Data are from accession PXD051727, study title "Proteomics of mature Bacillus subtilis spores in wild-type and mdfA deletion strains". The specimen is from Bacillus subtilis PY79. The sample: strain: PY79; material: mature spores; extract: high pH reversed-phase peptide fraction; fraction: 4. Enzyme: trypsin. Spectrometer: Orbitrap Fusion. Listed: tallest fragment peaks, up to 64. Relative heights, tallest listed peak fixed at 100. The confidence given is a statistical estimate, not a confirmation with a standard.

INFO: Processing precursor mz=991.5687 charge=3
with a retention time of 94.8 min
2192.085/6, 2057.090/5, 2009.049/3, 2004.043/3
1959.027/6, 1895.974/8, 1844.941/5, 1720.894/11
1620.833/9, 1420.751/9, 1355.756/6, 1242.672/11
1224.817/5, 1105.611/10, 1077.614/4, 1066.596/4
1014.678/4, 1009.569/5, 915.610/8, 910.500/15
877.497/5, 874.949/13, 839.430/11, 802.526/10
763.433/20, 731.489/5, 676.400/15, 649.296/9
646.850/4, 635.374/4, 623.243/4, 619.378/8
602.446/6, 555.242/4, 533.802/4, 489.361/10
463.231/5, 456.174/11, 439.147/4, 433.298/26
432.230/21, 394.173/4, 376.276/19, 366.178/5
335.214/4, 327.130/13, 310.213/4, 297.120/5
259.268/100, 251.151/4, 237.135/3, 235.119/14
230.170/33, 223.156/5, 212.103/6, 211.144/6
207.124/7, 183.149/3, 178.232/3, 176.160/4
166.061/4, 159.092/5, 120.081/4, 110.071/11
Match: (tmt)-SN(deam)NYK(tmt)PEQAEGAPLVIAEILK(tmt) (very likely, 95%)
PTMs: a TMT 6/10/11-plex tag on the N-terminus, deamidation on N2, a TMT 6/10/11-plex tag on K5 and a TMT 6/10/11-plex tag on K21
Chemical formula: C126[13C]12H225N28[15N]3O40
Theoretical neutral mass: 2971.6839 Da
Intensity explained: 34%
Cleavages seen: 14 of 20
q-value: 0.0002
Residues the ladder does not order: S1-N2, N3-K5, P6-E7, A9-E10, P13-L14
Assignments:
2192.085/6 unassigned, 2057.090/5 unassigned, 2009.049/3 unassigned, 2004.043/3 unassigned
1959.027/6 b14, 1895.974/8 unassigned, 1844.941/5 unassigned, 1720.894/11 unassigned
1620.833/9 b10, 1420.751/9 b8, 1355.756/6 unassigned, 1242.672/11 b19++
1224.817/5 y9, 1105.611/10 unassigned, 1077.614/4 unassigned, 1066.596/4 b5
1014.678/4 y7, 1009.569/5 unassigned, 915.610/8 y6, 910.500/15 unassigned
877.497/5 unassigned, 874.949/13 b12++, 839.430/11 b11++, 802.526/10 y5
763.433/20 unassigned, 731.489/5 y4, 676.400/15 unassigned, 649.296/9 unassigned
646.850/4 b7++, 635.374/4 int(NYK(tmt)), 623.243/4 unassigned, 619.378/8 unassigned
602.446/6 y3, 555.242/4 int(PEQAE), 533.802/4 b5++, 489.361/10 y2
463.231/5 unassigned, 456.174/11 unassigned, 439.147/4 unassigned, 433.298/26 unassigned
432.230/21 b2, 394.173/4 unassigned, 376.276/19 y1, 366.178/5 unassigned
335.214/4 unassigned, 327.130/13 unassigned, 310.213/4 int(PLV), 297.120/5 unassigned
259.268/100 unassigned, 251.151/4 unassigned, 237.135/3 unassigned, 235.119/14 unassigned
230.170/33 tag ion, 223.156/5 unassigned, 212.103/6 unassigned, 211.144/6 unassigned
207.124/7 unassigned, 183.149/3 unassigned, 178.232/3 unassigned, 176.160/4 unassigned
166.061/4 unassigned, 159.092/5 unassigned, 120.081/4 unassigned, 110.071/11 unassigned